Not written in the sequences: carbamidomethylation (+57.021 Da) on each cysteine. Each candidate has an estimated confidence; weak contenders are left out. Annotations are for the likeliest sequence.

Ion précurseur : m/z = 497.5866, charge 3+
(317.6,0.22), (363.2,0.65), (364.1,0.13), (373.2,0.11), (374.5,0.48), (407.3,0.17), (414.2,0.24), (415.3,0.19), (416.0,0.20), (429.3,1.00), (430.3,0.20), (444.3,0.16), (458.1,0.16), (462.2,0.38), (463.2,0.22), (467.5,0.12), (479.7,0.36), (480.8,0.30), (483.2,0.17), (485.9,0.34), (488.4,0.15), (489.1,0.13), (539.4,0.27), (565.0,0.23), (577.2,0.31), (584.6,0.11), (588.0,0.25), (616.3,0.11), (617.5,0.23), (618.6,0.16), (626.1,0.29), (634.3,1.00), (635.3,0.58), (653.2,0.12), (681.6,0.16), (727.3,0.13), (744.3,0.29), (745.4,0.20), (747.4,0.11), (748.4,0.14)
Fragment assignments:
y3 363.2
y4 462.2
y5 577.2
y6 634.3
y6^2 317.6
y7 747.4
y7^2 374.5
y8^2 467.5
y10^2 539.4
b4 414.2
b7 744.3
b8^2 429.3
b11^2 565.0
y4-H2O 444.3
y6-H2O 616.3
b5-H2O 483.2
y3 isotope 364.1
Rank 1: ADNLSGWLGDVSTR (very high, 99%)
Monoisotopic mass: 1489.7161 Da; Matched intensity: 55%; Bonds covered: 7 of 13; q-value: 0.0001; Observed mass: 1489.738 Da; Order taken from the database: A1-L4, S5-G6, S12-R14

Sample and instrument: Cells washed in phosphate buffer, sonicated, proteins precipitated with 2D Clean-Up kit, resuspended in urea buffer; label-free LC-MS/MS on Orbitrap Fusion. Experimental condition: organism: Azotobacter chroococcum; strain: NCIMB 8003; material: cells. Proteolysis was carried out with trypsin. The spectra come from Orbitrap Fusion, and fragmentation was by CID. Expect fragment mass errors of up to 0.5 m/z.